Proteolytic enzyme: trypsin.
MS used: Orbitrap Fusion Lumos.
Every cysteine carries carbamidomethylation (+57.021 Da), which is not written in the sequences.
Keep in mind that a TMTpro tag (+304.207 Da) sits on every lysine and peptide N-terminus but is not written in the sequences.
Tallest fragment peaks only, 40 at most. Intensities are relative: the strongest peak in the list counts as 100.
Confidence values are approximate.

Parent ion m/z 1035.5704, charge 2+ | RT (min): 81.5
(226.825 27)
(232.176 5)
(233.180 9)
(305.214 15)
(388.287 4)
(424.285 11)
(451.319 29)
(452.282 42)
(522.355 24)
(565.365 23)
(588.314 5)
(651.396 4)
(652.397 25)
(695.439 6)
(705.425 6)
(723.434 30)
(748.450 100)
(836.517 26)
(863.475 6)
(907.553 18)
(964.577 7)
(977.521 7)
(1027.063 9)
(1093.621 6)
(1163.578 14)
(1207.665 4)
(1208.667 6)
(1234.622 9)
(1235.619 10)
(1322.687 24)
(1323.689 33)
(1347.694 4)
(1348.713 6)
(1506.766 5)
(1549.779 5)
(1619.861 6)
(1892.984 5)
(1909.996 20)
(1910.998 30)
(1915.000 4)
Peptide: FLSALAGENDPEAK
Assignment confidence: secure
Lower-ranked matches: none close
Modifications: only the fixed ones; Calculated mass: 2069.1290 Da; Precursor error: -1.3 ppm; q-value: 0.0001; Order not shown by the fragments: none
Explained peaks: y1 at 451.319, y2 at 522.355, y3 at 651.396, y4 at 748.450, y5 at 863.475, y6 at 977.521, y8 at 1163.578, y9 at 1234.622, y10 at 1347.694, b1 at 452.282, b2 at 565.365, b3 at 652.397, b4 at 723.434, b5 at 836.517, b6 at 907.553, b7 at 964.577, b8 at 1093.621, b9 at 1207.665, b10 at 1322.687, b4-H2O at 705.425, a1 at 424.285, a4 at 695.439, p-NH3^2 at 1027.063, whole tag at 305.214, y9 iso1 at 1235.619, b10 iso1 at 1323.689